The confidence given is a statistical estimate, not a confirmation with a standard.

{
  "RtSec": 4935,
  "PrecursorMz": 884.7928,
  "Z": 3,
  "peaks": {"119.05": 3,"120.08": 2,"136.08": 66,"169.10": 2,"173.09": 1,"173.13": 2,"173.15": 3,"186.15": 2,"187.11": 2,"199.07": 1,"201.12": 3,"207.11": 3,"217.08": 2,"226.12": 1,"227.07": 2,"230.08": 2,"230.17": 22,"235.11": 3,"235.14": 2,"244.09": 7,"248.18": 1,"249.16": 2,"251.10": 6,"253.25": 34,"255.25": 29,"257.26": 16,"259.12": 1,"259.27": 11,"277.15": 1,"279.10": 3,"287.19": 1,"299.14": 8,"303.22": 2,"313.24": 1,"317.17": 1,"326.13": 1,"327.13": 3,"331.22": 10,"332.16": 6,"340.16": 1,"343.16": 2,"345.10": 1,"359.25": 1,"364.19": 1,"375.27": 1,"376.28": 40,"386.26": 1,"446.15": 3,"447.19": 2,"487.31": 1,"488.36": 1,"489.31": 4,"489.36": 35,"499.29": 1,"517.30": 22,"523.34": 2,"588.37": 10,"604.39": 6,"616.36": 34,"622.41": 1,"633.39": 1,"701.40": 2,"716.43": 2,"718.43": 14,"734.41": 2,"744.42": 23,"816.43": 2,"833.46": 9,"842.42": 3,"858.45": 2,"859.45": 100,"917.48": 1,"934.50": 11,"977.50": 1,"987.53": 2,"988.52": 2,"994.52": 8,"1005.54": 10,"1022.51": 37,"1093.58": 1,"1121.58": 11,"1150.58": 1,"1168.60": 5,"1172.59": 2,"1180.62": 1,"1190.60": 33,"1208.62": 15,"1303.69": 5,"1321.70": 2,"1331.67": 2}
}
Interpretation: [TMT6plex]-TWVQDYVSLYYATDNDIK[TMT6plex] (secure, 99%)
Modified residues: a TMT 6/10/11-plex tag on the N-terminus and a TMT 6/10/11-plex tag on K18 | Intensity explained: 81% | Cleavages seen: 17 of 17 | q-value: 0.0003 | Observed mass: 2651.357 Da
Assignments:
136.08	imm(Y)
169.10	internal-VS-H2O
173.09	internal-AT
173.13	internal-SL-CO
187.11	internal-VS
199.07	internal-TD-H2O
201.12	internal-SL
207.11	internal-YA-CO
217.08	internal-TD
230.08	internal-DN
230.17	whole tag
235.11	internal-YA
244.09	internal-QD
249.16	internal-LY-CO
251.10	internal-DY-CO
277.15	internal-LY
279.10	internal-DY
299.14	internal-YY-CO
303.22	a1
327.13	internal-YY
331.22	b1
343.16	internal-VQD
345.10	internal-DND
359.25	y1-NH3
364.19	internal-SLY
376.28	y1
446.15	internal-TDND
489.36	y2
499.29	b2-H2O
517.30	b2
588.37	a3
604.39	y3
616.36	b3
701.40	y4-NH3
716.43	a4
718.43	y4
744.42	b4
816.43	y5-NH3
833.46	y5
842.42	b5-NH3
859.45	b5
917.48	y6-NH3
934.50	y6
987.53	y7-H2O
988.52	y7-NH3
994.52	a6
1005.54	y7
1022.51	b6
1093.58	a7
1121.58	b7
1150.58	y8-H2O
1168.60	y8
1180.62	a8
1190.60	b8-H2O
1208.62	b8
1303.69	b9-H2O
1321.70	b9
1331.67	y9

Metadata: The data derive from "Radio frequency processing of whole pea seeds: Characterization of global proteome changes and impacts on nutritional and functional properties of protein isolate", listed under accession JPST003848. The sample comes from Lathyrus oleraceus subsp. oleraceus. Conditions of this sample: material: seed protein isolate. Protease: trypsin. Instrument: Q Exactive.